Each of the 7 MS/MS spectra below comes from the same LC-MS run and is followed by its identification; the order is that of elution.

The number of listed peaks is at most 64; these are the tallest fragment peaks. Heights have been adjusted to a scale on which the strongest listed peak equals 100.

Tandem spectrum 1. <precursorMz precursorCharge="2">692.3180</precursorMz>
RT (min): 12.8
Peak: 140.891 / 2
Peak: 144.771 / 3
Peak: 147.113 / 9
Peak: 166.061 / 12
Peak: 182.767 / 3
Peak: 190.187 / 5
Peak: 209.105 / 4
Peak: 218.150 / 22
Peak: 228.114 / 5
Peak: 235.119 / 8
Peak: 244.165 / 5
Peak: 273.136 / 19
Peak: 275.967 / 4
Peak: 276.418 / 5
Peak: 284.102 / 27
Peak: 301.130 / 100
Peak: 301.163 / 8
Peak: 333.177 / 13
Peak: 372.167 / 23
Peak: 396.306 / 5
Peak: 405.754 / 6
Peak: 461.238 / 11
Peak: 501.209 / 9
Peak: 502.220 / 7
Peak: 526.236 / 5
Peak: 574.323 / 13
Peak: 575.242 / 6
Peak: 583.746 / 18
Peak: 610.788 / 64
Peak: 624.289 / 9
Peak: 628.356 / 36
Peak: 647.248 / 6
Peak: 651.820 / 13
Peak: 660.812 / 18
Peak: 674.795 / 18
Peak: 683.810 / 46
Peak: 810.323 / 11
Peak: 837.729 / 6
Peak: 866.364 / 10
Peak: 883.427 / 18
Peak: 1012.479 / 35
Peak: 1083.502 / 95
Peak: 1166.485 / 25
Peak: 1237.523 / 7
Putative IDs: {"YHAEGHDLQDAK": "near certain, 99%"}
Cleavages seen: 9 of 11
Ion assignments: 147.113 is y(1) | 218.150 is y(2) | 333.177 is y(3) | 461.238 is y(4) | 574.323 is y(5) | 883.427 is y(8) | 1012.479 is y(9) | 1083.502 is y(10) | 610.788 is y(11)++ | 301.130 is b(2) | 372.167 is b(3) | 501.209 is b(4) | 810.323 is b(7) | 526.236 is b(9)++ | 1166.485 is b(10) | 583.746 is b(10)++ | 1237.523 is b(11) | 575.242 is b(10)-NH3++ | 273.136 is a(2) | 683.810 is precursor-NH3++ | 209.105 is int. HA

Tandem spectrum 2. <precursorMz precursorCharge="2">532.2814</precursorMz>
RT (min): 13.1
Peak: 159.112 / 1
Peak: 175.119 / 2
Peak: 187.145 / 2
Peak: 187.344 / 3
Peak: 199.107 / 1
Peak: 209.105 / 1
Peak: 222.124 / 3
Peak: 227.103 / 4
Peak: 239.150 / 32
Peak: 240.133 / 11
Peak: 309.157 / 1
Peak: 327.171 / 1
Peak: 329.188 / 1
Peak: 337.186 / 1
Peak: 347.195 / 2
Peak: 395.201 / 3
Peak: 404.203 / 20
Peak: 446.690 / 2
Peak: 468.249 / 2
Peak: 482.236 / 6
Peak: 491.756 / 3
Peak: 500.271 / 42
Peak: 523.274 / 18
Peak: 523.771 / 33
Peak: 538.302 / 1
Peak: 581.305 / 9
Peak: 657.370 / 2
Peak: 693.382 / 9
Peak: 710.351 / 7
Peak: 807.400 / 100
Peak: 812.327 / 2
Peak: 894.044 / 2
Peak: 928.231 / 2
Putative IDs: {"QKPEVSGYR": "near certain, 99%"}
Cleavages seen: 7 of 8
Ion assignments: 175.119 is y(1) | 395.201 is y(3) | 482.236 is y(4) | 581.305 is y(5) | 710.351 is y(6) | 807.400 is y(7) | 404.203 is y(7)++ | 468.249 is y(8)++ | 239.150 is b(2)-H2O | 240.133 is b(2)-NH3 | 337.186 is b(3)-NH3 | 523.274 is precursor-H2O++ | 523.771 is precursor-NH3++ | 199.107 is int. PE-CO | 227.103 is int. PE

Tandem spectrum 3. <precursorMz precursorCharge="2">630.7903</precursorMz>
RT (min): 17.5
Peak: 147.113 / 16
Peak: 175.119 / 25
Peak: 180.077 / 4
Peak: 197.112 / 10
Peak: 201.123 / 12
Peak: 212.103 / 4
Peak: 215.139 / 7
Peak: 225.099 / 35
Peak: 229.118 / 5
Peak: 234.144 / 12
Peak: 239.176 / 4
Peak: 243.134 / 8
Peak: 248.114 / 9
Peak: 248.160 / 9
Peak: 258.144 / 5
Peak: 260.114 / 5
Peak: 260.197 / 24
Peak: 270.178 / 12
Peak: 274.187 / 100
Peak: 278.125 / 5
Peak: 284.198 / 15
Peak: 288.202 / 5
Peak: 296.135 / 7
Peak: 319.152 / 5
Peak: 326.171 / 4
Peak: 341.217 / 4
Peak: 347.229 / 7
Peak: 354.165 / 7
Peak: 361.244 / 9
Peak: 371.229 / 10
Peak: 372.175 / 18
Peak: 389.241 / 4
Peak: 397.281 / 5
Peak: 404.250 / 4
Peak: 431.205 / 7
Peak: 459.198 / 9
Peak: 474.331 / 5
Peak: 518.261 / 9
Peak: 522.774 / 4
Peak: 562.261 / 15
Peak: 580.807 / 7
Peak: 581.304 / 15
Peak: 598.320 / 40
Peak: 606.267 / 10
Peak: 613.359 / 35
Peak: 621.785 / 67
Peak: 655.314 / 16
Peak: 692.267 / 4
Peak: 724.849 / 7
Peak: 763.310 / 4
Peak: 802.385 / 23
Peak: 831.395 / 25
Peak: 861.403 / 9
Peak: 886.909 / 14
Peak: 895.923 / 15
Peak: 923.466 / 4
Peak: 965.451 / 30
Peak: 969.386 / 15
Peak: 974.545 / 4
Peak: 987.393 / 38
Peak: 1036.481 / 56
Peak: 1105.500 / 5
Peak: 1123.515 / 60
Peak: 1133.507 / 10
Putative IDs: {"HSAYFHEDVR": "near certain, 99%"}
Cleavages seen: 8 of 9
Ion assignments: 175.119 is y(1) | 274.187 is y(2) | 518.261 is y(4) | 655.314 is y(5) | 802.385 is y(6) | 965.451 is y(7) | 1036.481 is y(8) | 1123.515 is y(9) | 562.261 is y(9)++ | 225.099 is b(2) | 296.135 is b(3) | 459.198 is b(4) | 606.267 is b(5) | 987.393 is b(8) | 319.152 is y(5)-H2O++ | 1105.500 is y(9)-H2O | 278.125 is b(3)-H2O | 969.386 is b(8)-H2O | 431.205 is a(4) | 621.785 is precursor-H2O++

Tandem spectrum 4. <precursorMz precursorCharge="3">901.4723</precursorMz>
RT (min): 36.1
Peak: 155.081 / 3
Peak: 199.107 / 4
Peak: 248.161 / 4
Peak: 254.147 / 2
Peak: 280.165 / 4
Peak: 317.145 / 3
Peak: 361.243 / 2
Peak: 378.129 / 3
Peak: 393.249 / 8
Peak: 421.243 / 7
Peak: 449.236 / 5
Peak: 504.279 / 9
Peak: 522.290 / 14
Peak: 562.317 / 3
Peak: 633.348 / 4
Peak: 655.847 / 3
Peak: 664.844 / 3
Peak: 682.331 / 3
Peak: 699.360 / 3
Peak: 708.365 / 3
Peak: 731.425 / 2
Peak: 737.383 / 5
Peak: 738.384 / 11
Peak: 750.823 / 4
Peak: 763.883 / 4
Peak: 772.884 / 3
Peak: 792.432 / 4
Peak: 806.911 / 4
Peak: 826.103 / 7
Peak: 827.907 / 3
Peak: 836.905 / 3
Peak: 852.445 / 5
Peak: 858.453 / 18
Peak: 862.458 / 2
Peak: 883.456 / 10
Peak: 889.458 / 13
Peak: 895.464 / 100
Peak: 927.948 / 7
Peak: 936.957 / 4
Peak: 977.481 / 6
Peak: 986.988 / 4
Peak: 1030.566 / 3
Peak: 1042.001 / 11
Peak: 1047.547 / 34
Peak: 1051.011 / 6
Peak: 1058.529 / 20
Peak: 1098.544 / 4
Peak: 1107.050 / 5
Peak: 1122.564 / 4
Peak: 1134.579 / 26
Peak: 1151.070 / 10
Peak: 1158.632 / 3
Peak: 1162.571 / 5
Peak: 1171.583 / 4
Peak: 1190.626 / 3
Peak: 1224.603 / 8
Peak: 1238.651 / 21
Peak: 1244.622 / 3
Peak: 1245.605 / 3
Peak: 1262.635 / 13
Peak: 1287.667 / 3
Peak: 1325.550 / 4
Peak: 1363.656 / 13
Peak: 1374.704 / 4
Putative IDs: {"EPPAVLRPTETHSEQEAVEIQITK": "very likely, 90%"}
Cleavages seen: 12 of 23
Ion assignments: 248.161 is y(2) | 361.243 is y(3) | 731.425 is y(6) | 1030.566 is y(9) | 1158.632 is y(10) | 1287.667 is y(11) | 1374.704 is y(12) | 806.911 is y(14)++ | 1238.651 is y(22)++ | 826.103 is y(22)+++ | 858.453 is y(23)+++ | 664.844 is b(12)++ | 708.365 is b(13)++ | 772.884 is b(14)++ | 836.905 is b(15)++ | 936.957 is b(17)++ | 1051.011 is b(19)++ | 1171.583 is b(21)++ | 655.847 is b(12)-H2O++ | 699.360 is b(13)-H2O++ | 763.883 is b(14)-H2O++ | 827.907 is b(15)-H2O++ | 927.948 is b(17)-H2O++ | 977.481 is b(18)-H2O++ | 1042.001 is b(19)-H2O++ | 1098.544 is b(20)-H2O++ | 1162.571 is b(21)-H2O++ | 199.107 is a(2) | 895.464 is precursor-H2O+++

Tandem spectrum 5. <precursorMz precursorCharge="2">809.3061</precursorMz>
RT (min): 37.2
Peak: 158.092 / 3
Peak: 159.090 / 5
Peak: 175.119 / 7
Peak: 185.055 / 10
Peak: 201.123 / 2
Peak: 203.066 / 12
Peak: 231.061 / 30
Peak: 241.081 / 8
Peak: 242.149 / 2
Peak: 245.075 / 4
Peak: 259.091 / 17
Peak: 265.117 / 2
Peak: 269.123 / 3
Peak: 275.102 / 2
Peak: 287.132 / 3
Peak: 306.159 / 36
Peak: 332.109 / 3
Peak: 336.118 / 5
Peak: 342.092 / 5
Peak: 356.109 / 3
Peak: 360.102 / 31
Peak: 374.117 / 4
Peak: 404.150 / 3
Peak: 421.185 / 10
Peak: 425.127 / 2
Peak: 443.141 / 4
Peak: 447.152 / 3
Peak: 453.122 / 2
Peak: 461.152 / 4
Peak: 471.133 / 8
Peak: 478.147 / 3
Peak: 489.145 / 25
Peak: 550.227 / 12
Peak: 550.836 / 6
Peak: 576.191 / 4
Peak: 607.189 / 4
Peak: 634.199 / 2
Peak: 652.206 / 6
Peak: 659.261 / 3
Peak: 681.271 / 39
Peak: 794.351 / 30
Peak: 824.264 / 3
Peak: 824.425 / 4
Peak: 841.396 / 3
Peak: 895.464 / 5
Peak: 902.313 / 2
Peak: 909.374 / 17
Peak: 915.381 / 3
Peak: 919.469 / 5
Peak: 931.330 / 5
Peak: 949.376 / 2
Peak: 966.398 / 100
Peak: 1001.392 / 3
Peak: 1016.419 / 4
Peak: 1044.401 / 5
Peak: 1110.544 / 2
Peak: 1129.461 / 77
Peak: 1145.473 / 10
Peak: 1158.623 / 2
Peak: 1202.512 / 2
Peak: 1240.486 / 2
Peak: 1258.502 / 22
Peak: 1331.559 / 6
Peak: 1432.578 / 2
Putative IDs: {"DDEEYGDIMEDMR": "near certain, 99%"}
Cleavages seen: 11 of 12
Ion assignments: 175.119 is y(1) | 306.159 is y(2) | 421.185 is y(3) | 550.227 is y(4) | 681.271 is y(5) | 794.351 is y(6) | 909.374 is y(7) | 966.398 is y(8) | 1129.461 is y(9) | 1258.502 is y(10) | 231.061 is b(2) | 360.102 is b(3) | 489.145 is b(4) | 652.206 is b(5) | 158.092 is y(1)-NH3 | 949.376 is y(8)-NH3 | 1240.486 is y(10)-H2O | 342.092 is b(3)-H2O | 471.133 is b(4)-H2O | 634.199 is b(5)-H2O | 203.066 is a(2) | 332.109 is a(3) | 461.152 is a(4) | 241.081 is int. EE-H2O | 245.075 is int. DE | 259.091 is int. EE | 336.118 is int. YGD | 356.109 is int. DEE-H2O | 374.117 is int. DEE

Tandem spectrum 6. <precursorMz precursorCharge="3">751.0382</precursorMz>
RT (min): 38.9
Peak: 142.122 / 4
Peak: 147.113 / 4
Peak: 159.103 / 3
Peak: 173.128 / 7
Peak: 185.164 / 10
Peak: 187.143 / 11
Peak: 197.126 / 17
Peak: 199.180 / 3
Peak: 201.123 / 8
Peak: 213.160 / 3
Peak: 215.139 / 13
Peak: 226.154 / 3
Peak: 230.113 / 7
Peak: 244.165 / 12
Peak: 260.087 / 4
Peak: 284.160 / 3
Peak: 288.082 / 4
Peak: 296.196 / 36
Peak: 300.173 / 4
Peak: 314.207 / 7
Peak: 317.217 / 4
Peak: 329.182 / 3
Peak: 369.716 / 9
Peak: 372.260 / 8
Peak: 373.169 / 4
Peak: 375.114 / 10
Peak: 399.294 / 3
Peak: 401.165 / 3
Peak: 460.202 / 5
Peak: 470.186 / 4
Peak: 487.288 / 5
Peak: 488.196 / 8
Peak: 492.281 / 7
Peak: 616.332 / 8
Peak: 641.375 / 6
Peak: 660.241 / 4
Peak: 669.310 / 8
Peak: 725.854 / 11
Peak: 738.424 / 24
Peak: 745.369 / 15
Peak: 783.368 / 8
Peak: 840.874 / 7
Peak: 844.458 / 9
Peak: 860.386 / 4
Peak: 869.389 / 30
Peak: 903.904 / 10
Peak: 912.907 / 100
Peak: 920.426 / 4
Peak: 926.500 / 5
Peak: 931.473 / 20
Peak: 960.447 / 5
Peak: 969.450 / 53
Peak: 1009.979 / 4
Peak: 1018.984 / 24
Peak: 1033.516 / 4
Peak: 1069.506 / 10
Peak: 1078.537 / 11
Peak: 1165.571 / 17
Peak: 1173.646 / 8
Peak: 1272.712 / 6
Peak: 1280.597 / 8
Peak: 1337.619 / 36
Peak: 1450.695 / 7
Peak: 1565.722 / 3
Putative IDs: {"LTVISGDDLGDSFSVEEDKPK": "near certain, 99%"}
Cleavages seen: 19 of 20
Ion assignments: 147.113 is y(1) | 244.165 is y(2) | 372.260 is y(3) | 487.288 is y(4) | 616.332 is y(5) | 745.369 is y(6) | 931.473 is y(8) | 1078.537 is y(9) | 1165.571 is y(10) | 1280.597 is y(11) | 1337.619 is y(12) | 669.310 is y(12)++ | 1450.695 is y(13) | 725.854 is y(13)++ | 1565.722 is y(14) | 783.368 is y(14)++ | 840.874 is y(15)++ | 869.389 is y(16)++ | 912.907 is y(17)++ | 969.450 is y(18)++ | 1018.984 is y(19)++ | 1069.506 is y(20)++ | 215.139 is b(2) | 314.207 is b(3) | 226.154 is y(2)-H2O | 860.386 is y(16)-H2O++ | 903.904 is y(17)-H2O++ | 960.447 is y(18)-H2O++ | 1009.979 is y(19)-H2O++ | 197.126 is b(2)-H2O | 296.196 is b(3)-H2O | 187.143 is a(2) | 173.128 is int. TV-CO | 185.164 is int. VI-CO | 201.123 is int. TV | 213.160 is int. VI | 260.087 is int. SGD | 288.082 is int. GDD | 373.169 is int. EDK | 375.114 is int. SGDD | 401.165 is int. GDDL

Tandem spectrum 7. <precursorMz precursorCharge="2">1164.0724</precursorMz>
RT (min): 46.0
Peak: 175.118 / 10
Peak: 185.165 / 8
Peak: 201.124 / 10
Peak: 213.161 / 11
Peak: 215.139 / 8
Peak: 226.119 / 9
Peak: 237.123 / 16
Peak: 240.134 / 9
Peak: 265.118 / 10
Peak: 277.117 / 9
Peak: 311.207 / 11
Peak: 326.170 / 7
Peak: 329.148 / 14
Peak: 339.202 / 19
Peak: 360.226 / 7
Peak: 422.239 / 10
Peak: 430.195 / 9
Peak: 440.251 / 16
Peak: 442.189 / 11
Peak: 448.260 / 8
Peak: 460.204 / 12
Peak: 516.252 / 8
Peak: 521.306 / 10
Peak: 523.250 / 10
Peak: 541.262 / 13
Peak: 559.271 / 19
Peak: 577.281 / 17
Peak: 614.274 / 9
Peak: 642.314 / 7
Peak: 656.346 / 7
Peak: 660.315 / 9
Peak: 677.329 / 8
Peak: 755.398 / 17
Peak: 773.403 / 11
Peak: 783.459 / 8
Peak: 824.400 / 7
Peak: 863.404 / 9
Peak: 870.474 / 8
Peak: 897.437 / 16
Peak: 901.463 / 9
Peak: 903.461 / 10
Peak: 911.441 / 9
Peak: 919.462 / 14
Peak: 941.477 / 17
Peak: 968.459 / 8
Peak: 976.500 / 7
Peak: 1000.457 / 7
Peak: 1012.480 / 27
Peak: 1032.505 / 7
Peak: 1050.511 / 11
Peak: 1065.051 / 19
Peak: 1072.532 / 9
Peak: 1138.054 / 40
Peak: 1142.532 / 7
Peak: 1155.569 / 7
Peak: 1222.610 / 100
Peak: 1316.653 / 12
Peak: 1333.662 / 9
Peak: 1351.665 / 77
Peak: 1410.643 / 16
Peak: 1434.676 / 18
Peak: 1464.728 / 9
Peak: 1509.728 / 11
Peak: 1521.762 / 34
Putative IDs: {"LVFETTDGIEPITSFNDMGIK": "near certain, 99%"}
Cleavages seen: 11 of 20
Ion assignments: 448.260 is y(4) | 677.329 is y(6) | 824.400 is y(7) | 911.441 is y(8) | 1012.480 is y(9) | 1222.610 is y(11) | 1351.665 is y(12) | 1464.728 is y(13) | 1521.762 is y(14) | 213.161 is b(2) | 360.226 is b(3) | 863.404 is b(8) | 976.500 is b(9) | 660.315 is y(6)-NH3 | 1333.662 is y(12)-H2O | 185.165 is a(2) | 1155.569 is precursor-NH3++

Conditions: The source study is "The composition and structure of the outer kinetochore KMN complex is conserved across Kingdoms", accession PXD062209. Sampled organism(s): Arabidopsis thaliana. Arabidopsis cell cultures expressing GSrhino-tagged baits; GSrhino affinity pull-down, on-bead tryptic digestion; LC-MS/MS on Q Exactive; NSAF-based filtering against a control AP-MS dataset. Conditions of this sample: material: cell suspension culture; extract: GSrhino affinity purification, on-bead digest. Digestion protease: trypsin. Spectra were acquired on Q Exactive.